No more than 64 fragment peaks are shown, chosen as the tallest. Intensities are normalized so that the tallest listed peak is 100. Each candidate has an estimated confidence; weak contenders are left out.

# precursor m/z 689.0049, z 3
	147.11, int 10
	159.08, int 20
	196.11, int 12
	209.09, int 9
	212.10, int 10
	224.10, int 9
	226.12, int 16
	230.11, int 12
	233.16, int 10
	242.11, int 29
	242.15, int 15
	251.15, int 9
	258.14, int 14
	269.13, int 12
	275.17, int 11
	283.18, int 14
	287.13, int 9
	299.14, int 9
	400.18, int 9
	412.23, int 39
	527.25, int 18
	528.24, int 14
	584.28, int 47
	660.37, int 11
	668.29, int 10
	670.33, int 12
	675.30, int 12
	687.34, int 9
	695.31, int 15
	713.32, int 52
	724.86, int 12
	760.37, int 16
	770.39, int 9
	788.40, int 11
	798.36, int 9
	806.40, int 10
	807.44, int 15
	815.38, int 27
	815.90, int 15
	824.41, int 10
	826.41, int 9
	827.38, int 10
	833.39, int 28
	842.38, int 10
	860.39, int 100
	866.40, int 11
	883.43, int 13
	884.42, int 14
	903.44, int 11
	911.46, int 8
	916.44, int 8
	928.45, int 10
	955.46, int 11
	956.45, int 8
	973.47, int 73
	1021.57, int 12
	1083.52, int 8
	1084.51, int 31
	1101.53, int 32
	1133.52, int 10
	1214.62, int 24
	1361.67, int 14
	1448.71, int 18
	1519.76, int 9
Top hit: GTTGTQASFLQLFEGDHQK
Probability: 0.99
Runners-up: none
Modified residues: none
Chemical formula: C90H137N25O31
Calculated mass: 2063.9912 Da
Explained intensity: 70%
Source protein: Adenylosuccinate lyase (Adsl, P54822)
Observed mass: 2063.993 Da
Order not fixed by the main ion series: G1-T2, G4-T5
What each peak is: 147.11 is y1, 275.17 is y2, 412.23 is y3, 527.25 is y4, 584.28 is y5, 713.32 is y6, 860.39 is y7, 973.47 is y8, 1101.53 is y9, 1214.62 is y10, 1361.67 is y11, 1448.71 is y12, 724.86 is y12^2, 1519.76 is y13, 760.37 is y13^2, 824.41 is y14^2, 903.44 is y16^2, 159.08 is b2, 258.14 is y2-NH3, 695.31 is y6-H2O, 842.38 is y7-H2O, 955.46 is y8-H2O, 956.45 is y8-NH3, 1083.52 is y9-H2O, 1084.51 is y9-NH3, 815.90 is y14-NH3^2, 866.40 is y15-NH3^2, 242.11 is b3-H2O, 299.14 is b4-H2O, 400.18 is b5-H2O, 528.24 is b6-H2O, 833.39 is b9-H2O, 212.10 is internal TQ-H2O, 230.11 is internal TQ, 269.13 is internal GTQ-H2O, 287.13 is internal GTQ

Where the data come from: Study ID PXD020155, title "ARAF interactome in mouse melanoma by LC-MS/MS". Taxon: Mus musculus. Conditions of this sample: strain: NRAS-mutated mouse melanoma cells; material: cultured melanoma cells; medium: HAM F-12 with 10% fetal bovine serum; extract: anti-ARAF immunoprecipitation, on-bead tryptic digest. Digestion: trypsin. Setup: Q Exactive HF-X, HCD.